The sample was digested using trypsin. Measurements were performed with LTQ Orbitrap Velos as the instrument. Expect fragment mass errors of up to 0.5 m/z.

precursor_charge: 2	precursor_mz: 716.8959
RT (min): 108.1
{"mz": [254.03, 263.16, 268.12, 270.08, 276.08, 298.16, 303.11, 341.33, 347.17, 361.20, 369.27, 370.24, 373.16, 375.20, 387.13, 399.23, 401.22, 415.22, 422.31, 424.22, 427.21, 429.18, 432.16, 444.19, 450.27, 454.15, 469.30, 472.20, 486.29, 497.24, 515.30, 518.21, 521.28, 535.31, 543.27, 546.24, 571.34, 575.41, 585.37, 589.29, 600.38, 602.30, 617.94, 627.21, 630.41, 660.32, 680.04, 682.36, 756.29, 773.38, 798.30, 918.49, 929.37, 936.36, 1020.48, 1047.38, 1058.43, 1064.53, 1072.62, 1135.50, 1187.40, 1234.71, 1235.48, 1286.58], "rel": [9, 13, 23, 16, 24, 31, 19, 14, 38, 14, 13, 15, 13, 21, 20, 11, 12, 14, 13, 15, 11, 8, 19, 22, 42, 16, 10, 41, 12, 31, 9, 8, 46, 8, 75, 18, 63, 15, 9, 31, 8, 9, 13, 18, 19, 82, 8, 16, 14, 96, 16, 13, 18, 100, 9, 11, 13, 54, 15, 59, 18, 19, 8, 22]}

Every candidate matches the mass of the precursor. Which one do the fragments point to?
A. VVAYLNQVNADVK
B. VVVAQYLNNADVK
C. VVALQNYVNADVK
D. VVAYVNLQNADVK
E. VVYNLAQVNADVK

B, peptide VVVAQYLNNADVK. Matches among the b and y ions: 13 for A, 17 for B, 9 for C, 9 for D and 13 for E.

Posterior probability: 99%
Annotated peaks: 270.08 a_3, 298.16 b_3, 361.20 y_3, 369.27 b_4, 387.13 y_7²⁺, 432.16 y_4, 469.30 a_5, 497.24 b_5, 546.24 y_5, 617.94 y_11²⁺, 660.32 y_6 or b_6, 756.29 y_7-NH3 or b_7-NH3, 773.38 y_7, 936.36 y_8, 1064.53 y_9, 1072.62 b_10, 1135.50 y_10, 1187.40 b_11, 1234.71 y_11, 1286.58 b_12